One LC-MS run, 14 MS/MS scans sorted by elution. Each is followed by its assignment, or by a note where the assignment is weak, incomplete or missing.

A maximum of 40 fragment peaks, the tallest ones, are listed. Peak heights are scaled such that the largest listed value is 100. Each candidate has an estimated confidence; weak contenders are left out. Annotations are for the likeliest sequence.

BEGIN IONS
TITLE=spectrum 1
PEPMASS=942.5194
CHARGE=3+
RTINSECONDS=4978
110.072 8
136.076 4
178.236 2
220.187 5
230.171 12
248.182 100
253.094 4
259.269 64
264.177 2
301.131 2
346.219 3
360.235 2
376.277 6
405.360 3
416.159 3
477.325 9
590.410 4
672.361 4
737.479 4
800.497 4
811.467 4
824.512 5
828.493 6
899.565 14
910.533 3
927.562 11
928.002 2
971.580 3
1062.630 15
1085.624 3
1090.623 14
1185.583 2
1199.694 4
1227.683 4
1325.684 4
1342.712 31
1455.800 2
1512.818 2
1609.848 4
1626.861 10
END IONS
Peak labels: 376.277 [y1] | 477.325 [y2] | 590.410 [y3] | 737.479 [y4] | 824.512 [y5] | 971.580 [y6] | 1085.624 [y7] | 828.493 [b7] | 927.562 [b8] | 1090.623 [b9] | 1227.683 [b10] | 1342.712 [b11] | 1455.800 [b12] | 1512.818 [b13] | 1626.861 [b14] | 360.235 [y4-H2O++] | 811.467 [b7-NH3] | 910.533 [b8-NH3] | 1325.684 [b11-NH3] | 1609.848 [b14-NH3] | 800.497 [a7] | 899.565 [a8] | 1062.630 [a9] | 1199.694 [a10] | 416.159 [internal YHD] | 110.072 [imm. H] | 136.076 [imm. Y] | 230.171 [intact tag]
Possible sequences:
1. (tmt)-RLSGGGAVYHDLGNLNFSFITK(tmt) with an M+1 precursor - low, 60%
2. (tmt)-RLSGGGAVYHDLGNLN(deam)FSFITK(tmt) - very low, 35%
3. (tmt)-RLSGGGAVYHDLGN(deam)LNFSFITK(tmt) - very low, 5%
Protein: Lipoate-protein ligase LplJ (lplJ, O07608)
Measured neutral mass: 2824.536 Da (M+1 peak)

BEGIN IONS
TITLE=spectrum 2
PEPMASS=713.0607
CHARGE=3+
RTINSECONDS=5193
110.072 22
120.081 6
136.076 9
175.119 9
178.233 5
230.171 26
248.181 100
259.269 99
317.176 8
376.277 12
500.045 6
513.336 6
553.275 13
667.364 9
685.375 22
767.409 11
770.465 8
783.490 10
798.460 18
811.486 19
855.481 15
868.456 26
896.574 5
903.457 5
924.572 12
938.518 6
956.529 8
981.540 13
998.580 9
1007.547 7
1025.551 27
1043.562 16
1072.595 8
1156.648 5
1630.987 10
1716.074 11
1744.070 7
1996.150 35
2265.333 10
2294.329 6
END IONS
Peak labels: 175.119 [y1] | 553.275 [y4] | 767.409 [y6] | 868.456 [y7] | 981.540 [y8] | 685.375 [b5] | 798.460 [b6] | 855.481 [b7] | 956.529 [b8] | 1043.562 [b9] | 1156.648 [b10] | 667.364 [b5-H2O] | 938.518 [b8-H2O] | 1025.551 [b9-H2O] | 770.465 [a6] | 136.076 [imm. Y] | 230.171 [intact tag]
Possible sequences:
1. (tmt)-Q(-nh3)ISGSIGTSLITTIYTNR - moderate, 70%
Measured neutral mass: 2136.160 Da

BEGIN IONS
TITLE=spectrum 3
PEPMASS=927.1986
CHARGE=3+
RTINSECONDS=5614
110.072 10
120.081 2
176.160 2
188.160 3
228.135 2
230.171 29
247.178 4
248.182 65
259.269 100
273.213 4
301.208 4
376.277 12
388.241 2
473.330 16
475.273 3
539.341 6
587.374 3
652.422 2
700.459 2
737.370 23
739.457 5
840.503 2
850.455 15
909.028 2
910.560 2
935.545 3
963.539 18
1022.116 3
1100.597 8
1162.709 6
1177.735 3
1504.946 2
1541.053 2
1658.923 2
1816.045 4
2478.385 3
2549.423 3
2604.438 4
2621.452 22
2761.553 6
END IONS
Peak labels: 376.277 [y1] | 539.341 [y2] | 652.422 [y3] | 739.457 [y4] | 1162.709 [y8] | 1816.045 [y13] | 2478.385 [y19] | 301.208 [b1] | 388.241 [b2] | 475.273 [b3] | 737.370 [b5] | 850.455 [b6] | 963.539 [b7] | 1100.597 [b8] | 935.545 [y6-NH3] | 273.213 [a1] | 110.072 [imm. H] | 120.081 [imm. F] | 230.171 [intact tag]
Possible sequences:
1. (tmt)-ASSFDLIHVFNRPLNVSLYK(tmt) with an M+1 precursor - high, 85%
2. (tmt)-ASSFDLIHVFN(deam)RPLNVSLYK(tmt) - very low, 15%
Monoisotopic mass: 2777.5634 Da
Protein: Putative glycosyltransferase YtcC (ytcC, O34413)
Measured neutral mass: 2778.574 Da (M+1 peak)

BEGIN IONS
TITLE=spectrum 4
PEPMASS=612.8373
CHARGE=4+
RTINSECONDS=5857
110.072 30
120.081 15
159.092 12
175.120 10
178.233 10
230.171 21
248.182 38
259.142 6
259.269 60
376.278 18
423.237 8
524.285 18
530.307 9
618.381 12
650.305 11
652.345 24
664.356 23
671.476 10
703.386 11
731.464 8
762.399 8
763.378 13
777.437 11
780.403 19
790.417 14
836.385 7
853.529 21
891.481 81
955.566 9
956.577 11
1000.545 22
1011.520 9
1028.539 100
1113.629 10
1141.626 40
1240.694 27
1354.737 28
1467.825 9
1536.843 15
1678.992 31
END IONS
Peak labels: 175.120 [y1] | 423.237 [y3] | 524.285 [y4] | 652.345 [y5] | 780.403 [y6] | 664.356 [b4] | 777.437 [b5] | 891.481 [b6] | 1028.539 [b7] | 1141.626 [b8] | 1240.694 [b9] | 1354.737 [b10] | 1467.825 [b11] | 259.142 [y2-NH3] | 762.399 [y6-H2O] | 763.378 [y6-NH3] | 1011.520 [b7-NH3] | 1536.843 [b12-H2O] | 1000.545 [a7] | 1113.629 [a8] | 110.072 [imm. H] | 120.081 [imm. F] | 230.171 [intact tag]
Possible sequences:
1. (tmt)-TFADLNHIVNLSLQQTFTR with an M+1 precursor - very high, 99%
Monoisotopic mass: 2446.3171 Da
Protein: Protein translocase subunit SecDF (secDF, O32047)
Measured neutral mass: 2447.320 Da (M+1 peak)

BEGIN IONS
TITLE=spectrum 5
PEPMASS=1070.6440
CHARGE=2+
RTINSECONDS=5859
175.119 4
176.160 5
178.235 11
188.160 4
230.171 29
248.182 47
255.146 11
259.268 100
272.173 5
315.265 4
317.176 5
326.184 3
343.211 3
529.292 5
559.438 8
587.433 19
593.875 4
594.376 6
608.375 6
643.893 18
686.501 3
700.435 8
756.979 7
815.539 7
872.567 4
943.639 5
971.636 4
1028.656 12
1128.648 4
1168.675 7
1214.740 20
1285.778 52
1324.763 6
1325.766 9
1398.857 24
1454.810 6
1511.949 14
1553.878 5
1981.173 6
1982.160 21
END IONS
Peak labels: 175.119 [y1] | 272.173 [y2] | 343.211 [y3] | 529.292 [y4] | 1168.675 [y10] | 1324.763 [y12] | 587.433 [b1] | 686.501 [b2] | 815.539 [b3] | 872.567 [b4] | 971.636 [b5] | 1028.656 [b6] | 1214.740 [b7] | 1285.778 [b8] | 1398.857 [b9] | 1511.949 [b10] | 255.146 [y2-NH3] | 326.184 [y3-NH3] | 559.438 [a1] | 943.639 [a5] | 230.171 [intact tag] | 1325.766 [y12 13C]
Possible sequences:
1. (tmt)-K(tmt)VEGVGWAILVWAPR with an M+1 precursor - very high, 99%
Monoisotopic mass: 2138.2770 Da
Protein: Probable superoxide dismutase [Fe] (sodF, O35023)
Measured neutral mass: 2139.273 Da (M+1 peak)

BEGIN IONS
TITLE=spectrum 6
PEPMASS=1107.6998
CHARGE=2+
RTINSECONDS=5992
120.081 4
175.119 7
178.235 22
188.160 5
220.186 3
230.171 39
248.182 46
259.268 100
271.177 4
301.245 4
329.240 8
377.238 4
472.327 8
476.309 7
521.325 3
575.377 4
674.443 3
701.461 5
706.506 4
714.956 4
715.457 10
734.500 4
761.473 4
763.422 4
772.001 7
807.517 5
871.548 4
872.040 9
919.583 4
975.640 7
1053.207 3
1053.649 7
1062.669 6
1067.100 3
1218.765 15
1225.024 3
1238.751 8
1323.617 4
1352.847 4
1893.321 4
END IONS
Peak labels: 175.119 [y1] | 472.327 [y4] | 1238.751 [y12] | 377.238 [b1] | 734.500 [b2] | 975.640 [b4] | 1062.669 [b5] | 1218.765 [b7] | 714.956 [b9++] | 871.548 [b12++] | 271.177 [y2-NH3] | 706.506 [a2] | 120.081 [imm. F] | 230.171 [intact tag] | 715.457 [b9++ 13C]
Possible sequences:
1. (tmt)-FK(tmt)QLSVGPLLAEAIIR with an M+1 precursor - very high, 99%
Monoisotopic mass: 2212.3713 Da
Protein: Ribose-phosphate pyrophosphokinase (prs, P14193)
Measured neutral mass: 2213.385 Da (M+1 peak)

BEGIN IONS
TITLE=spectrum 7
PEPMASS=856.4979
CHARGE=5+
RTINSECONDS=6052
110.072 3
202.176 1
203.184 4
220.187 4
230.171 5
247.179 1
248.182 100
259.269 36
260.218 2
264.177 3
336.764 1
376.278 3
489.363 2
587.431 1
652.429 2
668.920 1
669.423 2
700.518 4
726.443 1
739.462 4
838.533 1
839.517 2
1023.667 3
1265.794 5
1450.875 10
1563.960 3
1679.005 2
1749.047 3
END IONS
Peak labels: 376.278 [y1] | 489.363 [y2] | 652.429 [y3] | 739.462 [y4] | 838.533 [y5] | 587.431 [b1] | 700.518 [b2] | 1023.667 [b5] | 1265.794 [b7] | 668.920 [b8++] | 1450.875 [b9] | 1563.960 [b10] | 1749.047 [b12] | 110.072 [imm. H] | 230.171 [intact tag] | 669.423 [b8++ 13C]
Possible sequences:
1. (tmt)-K(tmt)LPPEIEANLNAHYGLDK(tmt)PLFVQYVSYLK(tmt) with an M+2 precursor - high, 95%
Monoisotopic mass: 4275.4483 Da
Protein: Oligopeptide transport system permease protein OppB (oppB, P24138)
Measured neutral mass: 4277.453 Da (M+2 peak)

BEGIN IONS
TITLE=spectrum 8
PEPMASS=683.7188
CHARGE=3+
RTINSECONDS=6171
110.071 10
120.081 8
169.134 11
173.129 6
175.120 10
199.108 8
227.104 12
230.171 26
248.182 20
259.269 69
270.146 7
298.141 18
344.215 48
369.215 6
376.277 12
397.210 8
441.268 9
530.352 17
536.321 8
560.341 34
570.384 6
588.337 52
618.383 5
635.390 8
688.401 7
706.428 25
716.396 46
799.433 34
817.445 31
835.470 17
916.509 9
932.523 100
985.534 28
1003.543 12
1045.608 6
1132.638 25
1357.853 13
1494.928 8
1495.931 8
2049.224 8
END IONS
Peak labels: 175.120 [y1] | 536.321 [y4] | 635.390 [y5] | 706.428 [y6] | 835.470 [y7] | 932.523 [y8] | 1045.608 [y9] | 1132.638 [y10] | 344.215 [b1] | 441.268 [b2] | 588.337 [b3] | 716.396 [b4] | 817.445 [b5] | 916.509 [b6] | 1003.543 [b7] | 799.433 [b5-H2O] | 985.534 [b7-H2O] | 560.341 [a3] | 688.401 [a4] | 199.108 [internal PE-CO] | 227.104 [internal PE] | 298.141 [internal PEA] | 397.210 [internal PEAV] | 120.081 [imm. F] | 230.171 [intact tag]
Possible sequences:
1. (tmt)-NPFQTVSLPEAVLTFR with an M+1 precursor - very high, 99%
Monoisotopic mass: 2047.1305 Da
Protein: 3'-5' exonuclease DinG (dinG, P54394)
Measured neutral mass: 2048.135 Da (M+1 peak)

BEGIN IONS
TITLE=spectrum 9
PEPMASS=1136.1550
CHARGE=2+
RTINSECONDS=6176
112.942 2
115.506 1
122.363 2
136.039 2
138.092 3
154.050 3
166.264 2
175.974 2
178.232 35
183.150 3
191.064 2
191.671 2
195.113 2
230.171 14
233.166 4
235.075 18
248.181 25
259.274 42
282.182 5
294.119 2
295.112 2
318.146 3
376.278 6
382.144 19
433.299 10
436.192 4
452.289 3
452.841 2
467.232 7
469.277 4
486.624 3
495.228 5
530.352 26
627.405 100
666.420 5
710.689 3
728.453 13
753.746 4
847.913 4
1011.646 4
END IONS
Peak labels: 376.278 [y1] | 433.299 [y2] | 530.352 [y3] | 627.405 [y4] | 728.453 [y5] | 1011.646 [y8] | 235.075 [b2] | 382.144 [b3] | 495.228 [b4] | 318.146 [b3-CH4SO] | 467.232 [a4] | 195.113 [internal PP] | 282.182 [internal PLA] | 295.112 [internal M(ox)F] | 452.289 [internal PLALG] | 230.171 [intact tag]
Possible sequences:
1. SM(ox)FIVSANPLALGLLTPPGK(tmt) - high, 90%
Monoisotopic mass: 2270.2911 Da
Mass error: +1.9 ppm
Protein: Probable glycine dehydrogenase (decarboxylating) subunit 1 (gcvPA, P54376)
Measured neutral mass: 2270.295 Da

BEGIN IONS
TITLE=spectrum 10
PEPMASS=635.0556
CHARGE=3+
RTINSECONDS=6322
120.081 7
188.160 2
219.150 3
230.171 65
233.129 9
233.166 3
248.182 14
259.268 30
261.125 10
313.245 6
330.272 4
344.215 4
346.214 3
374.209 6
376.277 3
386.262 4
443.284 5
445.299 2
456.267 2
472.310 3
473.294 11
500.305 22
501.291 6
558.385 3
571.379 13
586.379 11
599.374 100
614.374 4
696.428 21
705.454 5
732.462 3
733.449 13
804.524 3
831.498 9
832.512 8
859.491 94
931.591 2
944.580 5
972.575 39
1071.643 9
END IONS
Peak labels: 376.277 [y1] | 473.294 [y2] | 586.379 [y3] | 733.449 [y4] | 832.512 [y5] | 931.591 [y6] | 344.215 [b1] | 443.284 [b2] | 500.305 [b3] | 599.374 [b4] | 696.428 [b5] | 859.491 [b6] | 972.575 [b7] | 1071.643 [b8] | 456.267 [y2-NH3] | 472.310 [a3] | 571.379 [a4] | 831.498 [a6] | 944.580 [a7] | 233.129 [internal PY-CO] | 261.125 [internal PY] | 346.214 [internal VVF] | 374.209 [internal PYI] | 120.081 [imm. F] | 230.171 [intact tag]
Possible sequences:
1. (tmt)-NVGVPYIVVFLN(-nh3)K(tmt) - moderate, 75%
Measured neutral mass: 1902.145 Da

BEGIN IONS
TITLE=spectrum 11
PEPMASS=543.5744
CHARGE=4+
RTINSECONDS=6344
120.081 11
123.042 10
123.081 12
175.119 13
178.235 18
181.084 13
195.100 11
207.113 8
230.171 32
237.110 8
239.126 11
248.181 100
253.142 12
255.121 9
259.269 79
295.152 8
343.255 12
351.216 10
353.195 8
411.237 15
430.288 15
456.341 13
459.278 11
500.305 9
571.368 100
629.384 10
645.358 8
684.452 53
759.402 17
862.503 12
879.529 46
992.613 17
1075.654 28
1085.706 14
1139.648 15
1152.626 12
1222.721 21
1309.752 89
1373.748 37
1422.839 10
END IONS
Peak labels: 175.119 [y1] | 879.529 [y5] | 992.613 [y6] | 1139.648 [y7] | 1373.748 [y9] | 343.255 [b1] | 456.341 [b2] | 571.368 [b3] | 684.452 [b4] | 862.503 [y5-NH3] | 1075.654 [y7-CH4SO] | 1222.721 [y8-CH4SO] | 1309.752 [y9-CH4SO] | 1422.839 [y10-CH4SO] | 120.081 [imm. F] | 230.171 [intact tag]
Possible sequences:
1. (tmt)-LIDLLSFM(ox)LPSYK(tmt)R with an M+1 precursor - very high, 99%
Monoisotopic mass: 2169.2637 Da
Protein: Nucleotide-binding protein YvcJ (yvcJ, O06973)
Measured neutral mass: 2170.268 Da (M+1 peak)

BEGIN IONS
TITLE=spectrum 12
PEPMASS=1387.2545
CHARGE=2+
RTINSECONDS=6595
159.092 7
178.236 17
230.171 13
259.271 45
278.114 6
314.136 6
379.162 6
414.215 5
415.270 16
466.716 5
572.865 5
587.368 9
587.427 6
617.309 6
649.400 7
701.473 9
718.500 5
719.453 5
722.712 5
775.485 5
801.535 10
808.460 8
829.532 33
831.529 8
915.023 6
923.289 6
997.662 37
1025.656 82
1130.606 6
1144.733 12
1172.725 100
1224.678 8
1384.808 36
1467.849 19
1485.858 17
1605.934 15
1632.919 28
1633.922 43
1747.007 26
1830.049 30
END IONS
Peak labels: 587.427 [b1] | 701.473 [b2] | 829.532 [b3] | 1025.656 [b5] | 1172.725 [b6] | 1384.808 [b8] | 1485.858 [b9] | 1632.919 [b10] | 1467.849 [b9-H2O] | 915.023 [b12-H2O++] | 801.535 [a3] | 997.662 [a5] | 1144.733 [a6] | 278.114 [internal YN] | 314.136 [internal PDT] | 379.162 [internal TYN] | 414.215 [internal NWL] | 159.092 [imm. W] | 230.171 [intact tag] | 1633.922 [b10 13C]
Possible sequences:
1. (tmt)-K(tmt)NQPVFPDTFLTYNWLVSGS with an M+2 precursor - moderate, 80%
Measured neutral mass: 2772.494 Da (M+2 peak)

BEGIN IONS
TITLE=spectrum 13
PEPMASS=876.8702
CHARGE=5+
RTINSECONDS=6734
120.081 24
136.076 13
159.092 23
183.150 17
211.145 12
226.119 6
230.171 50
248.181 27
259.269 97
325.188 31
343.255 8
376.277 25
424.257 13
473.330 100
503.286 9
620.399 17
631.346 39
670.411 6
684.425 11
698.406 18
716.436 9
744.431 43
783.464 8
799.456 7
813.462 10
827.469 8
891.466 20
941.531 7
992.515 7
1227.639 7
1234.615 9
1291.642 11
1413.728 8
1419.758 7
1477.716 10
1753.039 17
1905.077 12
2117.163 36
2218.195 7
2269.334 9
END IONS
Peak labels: 376.277 [y1] | 473.330 [y2] | 620.399 [y3] | 783.464 [y4] | 941.531 [y6] | 1419.758 [y10] | 1905.077 [y12] | 2117.163 [y14] | 2218.195 [y15] | 343.255 [b1] | 503.286 [b2] | 631.346 [b3] | 744.431 [b4] | 891.466 [b5] | 992.515 [b6] | 1234.615 [b9] | 1291.642 [b10] | 1477.716 [b11] | 827.469 [b5-CH4SO] | 1227.639 [b10-CH4SO] | 1413.728 [b11-CH4SO] | 716.436 [a4] | 183.150 [internal PL-CO] | 211.145 [internal PL] | 325.188 [internal PLN] | 424.257 [internal PLNV] | 698.406 [internal PDQK(tmt)] | 120.081 [imm. F] | 136.076 [imm. Y] | 159.092 [imm. W] | 230.171 [intact tag]
Possible sequences:
1. (tmt)-IC(cam)QLM(ox)TGQGGWPLNVFITPDQK(tmt)PFYAGTYFPK(tmt) with an M+2 precursor - high, 95%
Monoisotopic mass: 4377.2939 Da
Protein: Uncharacterized protein YyaL (yyaL, P37512)
Measured neutral mass: 4379.315 Da (M+2 peak)

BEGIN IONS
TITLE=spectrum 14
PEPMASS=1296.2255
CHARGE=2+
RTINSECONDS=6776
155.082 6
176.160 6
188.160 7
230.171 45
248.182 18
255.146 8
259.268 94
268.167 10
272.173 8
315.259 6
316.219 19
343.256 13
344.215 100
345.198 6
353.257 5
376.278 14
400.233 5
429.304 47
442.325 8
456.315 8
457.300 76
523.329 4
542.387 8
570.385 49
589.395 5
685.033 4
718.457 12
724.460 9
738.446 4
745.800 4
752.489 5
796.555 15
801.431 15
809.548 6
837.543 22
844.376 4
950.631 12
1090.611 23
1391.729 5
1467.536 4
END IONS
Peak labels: 272.173 [y2] | 400.233 [y3] | 344.215 [b1] | 457.300 [b2] | 570.385 [b3] | 724.460 [b5] | 837.543 [b6] | 950.631 [b7] | 255.146 [y2-NH3] | 1090.611 [y9-CH4SO] | 316.219 [a1] | 429.304 [a2] | 542.387 [a3] | 809.548 [a6] | 155.082 [internal PG] | 268.167 [internal LPG] | 230.171 [intact tag]
Possible sequences:
1. (tmt)-NILPGLIWAGGNM(ox)FLFISQPR with an M+2 precursor - moderate, 75%
2. (tmt)-NILPGLIW(ox)AGGNMFLFISQPR with an M+2 precursor - very low, 10%
Protein: Glucose uptake protein GlcU (glcU, P40420)
Measured neutral mass: 2590.436 Da (M+2 peak)

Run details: Material from Bacillus subtilis PY79 was analysed. Experimental condition: strain: PY79; material: mature spores; extract: high pH reversed-phase peptide fraction; fraction: 8. Cleavage enzyme: trypsin. MS/MS acquired on Orbitrap Fusion.